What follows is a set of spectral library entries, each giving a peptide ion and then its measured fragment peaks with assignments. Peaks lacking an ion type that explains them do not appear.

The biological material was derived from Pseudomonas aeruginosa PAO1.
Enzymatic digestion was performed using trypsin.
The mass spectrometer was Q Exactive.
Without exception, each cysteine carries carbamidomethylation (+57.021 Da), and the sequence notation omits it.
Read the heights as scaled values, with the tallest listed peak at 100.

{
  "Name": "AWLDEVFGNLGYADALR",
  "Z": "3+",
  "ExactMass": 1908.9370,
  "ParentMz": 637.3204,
  "msms": [[157.133, 5, "int(AL-CO)"], [158.092, 4, "y1-NH3"], [159.091, 7, "imm W"], [172.071, 4, "int(GN)"], [175.119, 35, "y1"], [185.129, 7, "int(AL)"], [201.122, 4, "int(LD-CO)"], [229.118, 8, "int(LD)"], [230.128, 25, "a2"], [245.077, 10, "int(DE)"], [258.124, 47, "b2"], [344.145, 8, "int(DEV)"], [358.160, 8, "int(LDE)"], [359.241, 50, "y3"], [415.199, 6, "int(WLD)"], [474.269, 23, "y4"], [545.301, 47, "y5"], [708.367, 40, "y6"], [765.387, 100, "y7"], [878.466, 8, "y8"], [1032.500, 7, "y10-NH3"]]
}
P(correct): 0.99

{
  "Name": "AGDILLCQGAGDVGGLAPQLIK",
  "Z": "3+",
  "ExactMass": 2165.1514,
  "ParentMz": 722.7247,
  "msms": [[157.097, 7, "int(VG)"], [199.180, 8, "int(IL-CO)"], [226.118, 29, "int(PQ)"], [227.176, 8, "int(IL)"], [228.134, 7, "int(GGL)"], [242.149, 7, "int(QL)"], [244.092, 39, "b3"], [286.141, 7, "int(GDI)"], [289.096, 22, "int(CQ)"], [329.181, 21, "a4"], [339.201, 44, "int(PQL)"], [346.118, 8, "int(CQG)"], [357.175, 35, "b4"], [373.279, 7, "y3"], [452.286, 12, "int(PQLI)"], [470.261, 23, "b5"], [583.344, 27, "b6"], [598.390, 100, "y5"], [669.427, 52, "y6"], [782.510, 8, "y7"], [839.528, 26, "y8"], [896.554, 72, "y9"], [1171.534, 9, "b12"]]
}
P(correct): 0.99

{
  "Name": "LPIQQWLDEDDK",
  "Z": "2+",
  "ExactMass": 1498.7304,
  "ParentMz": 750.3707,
  "msms": [[183.149, 49, "a2"], [201.123, 19, "int(LD-CO)"], [211.143, 100, "b2"], [229.118, 20, "int(LD)"], [262.139, 89, "y2"], [339.202, 35, "int(PIQ)"], [621.236, 40, "y5"], [734.317, 39, "y6"], [920.396, 41, "y7"], [1176.505, 33, "y9"]]
}
P(correct): 0.99

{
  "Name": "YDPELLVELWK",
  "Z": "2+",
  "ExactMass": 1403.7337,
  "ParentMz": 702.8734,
  "msms": [[159.091, 24, "imm W"], [199.107, 69, "int(PE-CO)"], [201.123, 21, "int(VE-CO)"], [213.160, 12, "int(LV)"], [215.139, 16, "int(EL-CO)"], [227.102, 100, "int(PE)"], [229.117, 14, "int(VE)"], [243.135, 11, "int(EL)"], [251.102, 18, "a2"], [279.096, 16, "b2"], [333.192, 47, "y2"], [340.188, 56, "int(PEL)"], [342.128, 13, "int(DPE)"], [342.201, 18, "int(LVE)"], [446.276, 13, "y3"], [563.826, 17, "y9^2"], [575.314, 36, "y4"], [674.385, 65, "y5"], [787.471, 52, "y6"], [900.554, 59, "y7"], [1029.595, 40, "y8"], [1126.647, 18, "y9"]]
}
P(correct): 0.99